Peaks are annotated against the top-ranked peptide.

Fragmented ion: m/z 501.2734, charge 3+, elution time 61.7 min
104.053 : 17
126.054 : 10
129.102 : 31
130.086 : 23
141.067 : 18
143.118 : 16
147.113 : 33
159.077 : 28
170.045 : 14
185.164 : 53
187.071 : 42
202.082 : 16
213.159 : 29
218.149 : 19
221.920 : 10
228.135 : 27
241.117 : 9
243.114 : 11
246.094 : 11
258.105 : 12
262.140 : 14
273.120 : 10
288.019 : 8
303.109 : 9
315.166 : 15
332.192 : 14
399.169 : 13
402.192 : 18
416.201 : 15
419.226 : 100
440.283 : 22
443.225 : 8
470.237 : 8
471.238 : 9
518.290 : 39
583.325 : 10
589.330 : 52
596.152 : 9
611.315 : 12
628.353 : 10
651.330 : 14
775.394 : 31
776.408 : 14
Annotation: y1 (147.113); y2 (218.149); y3 (332.192); y4 (419.226); y5 (518.290); y6 (589.330); y8 (775.394); b2 (213.159); b4 (440.283); b6 (628.353); y1-H2O (129.102); y1-NH3 (130.086); y3-NH3 (315.166); y4-NH3 (402.192); b6-NH3 (611.315); a2 (185.164); internal GE-CO (159.077); internal GE (187.071); internal SN (202.082); internal LN (228.135); internal SNA (273.120); internal NMG (303.109); immonium M (104.053)
Matches:
1. IVLNMGVGEAVSNAK	very high
Molecular formula: C64H112N18O21S | Theoretical neutral mass: 1500.7970 Da | From protein: Large ribosomal subunit protein uL5 (rplE, Q97SV1) | Order not fixed by the main ion series: I1-V2, L3-N4, M5-G6, G8-E9

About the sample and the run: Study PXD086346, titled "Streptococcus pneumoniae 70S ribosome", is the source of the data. In terms of species, the sample is from Streptococcus pneumoniae TIGR4. Purified 70S ribosomes were lysed in LDS buffer with nuclease. 20 µg of protein was run partway into a 10% Bis-Tris gel and Coomassie stained. Each lane was cut into three slices and digested with trypsin. LC-MS/MS on a Q Exactive HF. Sample conditions: strain: TIGR4; material: purified 70S ribosome; extract: in-gel trypsin digest, three gel slices. Proteins were subjected to digestion with trypsin. Which instrument? Q Exactive HF.